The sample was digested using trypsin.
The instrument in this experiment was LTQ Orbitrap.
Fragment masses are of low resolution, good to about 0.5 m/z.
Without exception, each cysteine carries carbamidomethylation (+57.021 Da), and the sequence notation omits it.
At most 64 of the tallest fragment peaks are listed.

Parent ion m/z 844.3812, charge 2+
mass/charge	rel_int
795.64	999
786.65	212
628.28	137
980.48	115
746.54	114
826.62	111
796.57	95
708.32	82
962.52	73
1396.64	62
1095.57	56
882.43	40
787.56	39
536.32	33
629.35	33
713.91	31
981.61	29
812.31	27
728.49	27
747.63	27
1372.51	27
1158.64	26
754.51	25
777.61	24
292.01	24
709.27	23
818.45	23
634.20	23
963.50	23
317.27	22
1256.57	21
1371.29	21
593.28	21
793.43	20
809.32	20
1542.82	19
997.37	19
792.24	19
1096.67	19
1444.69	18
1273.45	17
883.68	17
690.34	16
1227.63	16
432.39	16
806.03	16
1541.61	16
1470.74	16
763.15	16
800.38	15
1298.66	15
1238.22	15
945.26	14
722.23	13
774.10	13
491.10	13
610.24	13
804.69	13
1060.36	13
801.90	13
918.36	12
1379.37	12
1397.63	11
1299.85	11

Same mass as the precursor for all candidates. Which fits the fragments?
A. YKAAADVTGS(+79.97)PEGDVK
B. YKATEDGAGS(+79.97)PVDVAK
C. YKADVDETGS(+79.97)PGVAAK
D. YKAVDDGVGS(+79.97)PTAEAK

Candidate B. The b and y ions that match come to 5 for A, 17 for B, 6 for C and 6 for D.

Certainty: 99%
Marked peaks: 317.27 y3, 628.28 y6, 980.48 y10, 1095.57 y11, 1396.64 y14, 292.01 b2, 593.28 b5, 708.32 b6, 1256.57 b12, 754.51 y8-H3PO4, 882.43 y10-H3PO4, 1227.63 y13-H3PO4, 1298.66 y14-H3PO4, 713.91 y15-H3PO4++, 818.45 b8-H2O, 1158.64 b12-H3PO4, 1372.51 b14-H3PO4, 795.64 prec-H3PO4++, 629.35 y6 iso1, 709.27 b6 iso1, 981.61 y10 iso1, 1096.67 y11 iso1, 1299.85 y14-H3PO4 iso1, 1397.63 y14 iso1